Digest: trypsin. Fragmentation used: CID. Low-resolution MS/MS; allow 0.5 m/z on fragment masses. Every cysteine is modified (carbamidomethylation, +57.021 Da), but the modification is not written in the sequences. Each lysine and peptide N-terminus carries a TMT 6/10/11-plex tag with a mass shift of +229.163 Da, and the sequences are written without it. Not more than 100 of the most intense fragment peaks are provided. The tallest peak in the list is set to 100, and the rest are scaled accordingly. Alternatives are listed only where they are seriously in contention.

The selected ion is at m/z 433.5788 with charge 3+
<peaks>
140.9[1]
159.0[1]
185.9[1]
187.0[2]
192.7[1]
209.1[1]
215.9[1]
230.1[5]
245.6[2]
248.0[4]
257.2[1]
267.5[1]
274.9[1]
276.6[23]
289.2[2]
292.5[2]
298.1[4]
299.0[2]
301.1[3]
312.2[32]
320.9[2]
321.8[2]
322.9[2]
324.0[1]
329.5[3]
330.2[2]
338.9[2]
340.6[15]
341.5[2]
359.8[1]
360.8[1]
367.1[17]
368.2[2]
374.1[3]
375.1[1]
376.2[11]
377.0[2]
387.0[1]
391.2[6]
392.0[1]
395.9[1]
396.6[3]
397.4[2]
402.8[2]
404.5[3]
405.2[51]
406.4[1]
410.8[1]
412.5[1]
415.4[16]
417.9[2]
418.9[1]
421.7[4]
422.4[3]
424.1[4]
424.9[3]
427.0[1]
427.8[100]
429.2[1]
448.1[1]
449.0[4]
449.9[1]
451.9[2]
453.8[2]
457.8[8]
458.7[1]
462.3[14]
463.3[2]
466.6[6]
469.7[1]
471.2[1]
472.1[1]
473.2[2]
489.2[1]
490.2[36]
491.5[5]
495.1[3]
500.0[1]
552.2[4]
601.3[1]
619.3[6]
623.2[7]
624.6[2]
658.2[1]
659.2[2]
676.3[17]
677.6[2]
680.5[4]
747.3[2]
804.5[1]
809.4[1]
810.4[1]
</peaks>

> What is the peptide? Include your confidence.
HQGAGENK [high, 99%]

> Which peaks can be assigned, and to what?
427.8: parent-H2O+++, 405.2: b6++, 490.2: y2, 312.2: b4++, 276.6: b3++, 676.3: y4, 367.1: b1, 340.6: b5++, 462.3: b7++, 376.2: y1, 623.2: b4, 619.3: y3, 552.2: b3, 248.0: b2++, 495.1: b2, 374.1: y5++, 402.8: y6++, 377.0: y1 iso1, 368.2: b1 iso1

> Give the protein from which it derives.
Solute carrier family 35 member F1 (SLC35F1, Q5T1Q4, Homo sapiens), residues 209 to 216 (not unique: other genes encoding it, 1).

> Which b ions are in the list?
b1, b2, b3, b4, b5, b6 and b7.

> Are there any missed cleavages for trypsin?
Zero missed sites.

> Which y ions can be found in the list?
y1, y2, y3, y4, y5 and y6.